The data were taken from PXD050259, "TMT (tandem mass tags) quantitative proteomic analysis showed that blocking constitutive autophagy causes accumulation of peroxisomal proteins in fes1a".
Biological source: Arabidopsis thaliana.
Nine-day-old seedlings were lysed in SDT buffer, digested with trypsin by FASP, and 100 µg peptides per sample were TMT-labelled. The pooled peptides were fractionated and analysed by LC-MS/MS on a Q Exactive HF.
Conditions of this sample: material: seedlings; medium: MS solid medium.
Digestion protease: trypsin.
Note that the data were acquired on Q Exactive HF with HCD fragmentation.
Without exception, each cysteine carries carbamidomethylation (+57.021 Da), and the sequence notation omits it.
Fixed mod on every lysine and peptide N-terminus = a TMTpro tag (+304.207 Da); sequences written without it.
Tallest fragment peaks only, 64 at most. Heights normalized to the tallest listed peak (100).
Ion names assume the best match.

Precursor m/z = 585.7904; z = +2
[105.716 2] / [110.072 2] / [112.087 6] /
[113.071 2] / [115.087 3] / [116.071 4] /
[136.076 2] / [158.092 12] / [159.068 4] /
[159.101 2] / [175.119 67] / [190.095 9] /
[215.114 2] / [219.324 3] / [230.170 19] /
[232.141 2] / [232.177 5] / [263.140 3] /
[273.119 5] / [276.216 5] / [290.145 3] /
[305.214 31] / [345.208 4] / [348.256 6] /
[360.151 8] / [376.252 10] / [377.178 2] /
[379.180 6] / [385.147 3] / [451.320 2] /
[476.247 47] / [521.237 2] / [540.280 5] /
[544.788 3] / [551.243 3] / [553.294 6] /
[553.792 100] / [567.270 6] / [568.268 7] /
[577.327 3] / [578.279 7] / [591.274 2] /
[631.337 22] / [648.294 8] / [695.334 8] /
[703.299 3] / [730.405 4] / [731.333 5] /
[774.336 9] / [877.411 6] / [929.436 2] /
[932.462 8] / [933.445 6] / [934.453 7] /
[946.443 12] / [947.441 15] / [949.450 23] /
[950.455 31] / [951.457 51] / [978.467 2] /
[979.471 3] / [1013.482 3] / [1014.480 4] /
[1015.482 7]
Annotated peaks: 175.12 = y1+, 290.15 = y2+, 377.18 = y3+, 476.25 = y4+, 591.27 = y5+, 648.29 = y6+, 376.25 = b1+, 695.33 = b4+, 158.09 = y1-NH3+, 273.12 = y2-NH3+, 360.15 = y3-NH3+, 731.33 = y7-CH4SO+, 631.34 = b4-CH4SO+, 730.41 = b5-CH4SO+, 932.46 = b7-CH4SO+, 348.26 = a1+, 553.79 = precursor-CH4SO++, 112.09 = Imm-R-NH3, 305.21 = whole tag
Proposed sequence: AM[Oxidation]GDVSDR
Confidence: 99%
Not ruled out: nothing close
PTMs: oxidation on M2
Theoretical neutral mass: 1169.5671 Da
Intensity explained: 53%
Bond coverage: 7 of 7
Residues whose order the peaks leave open: none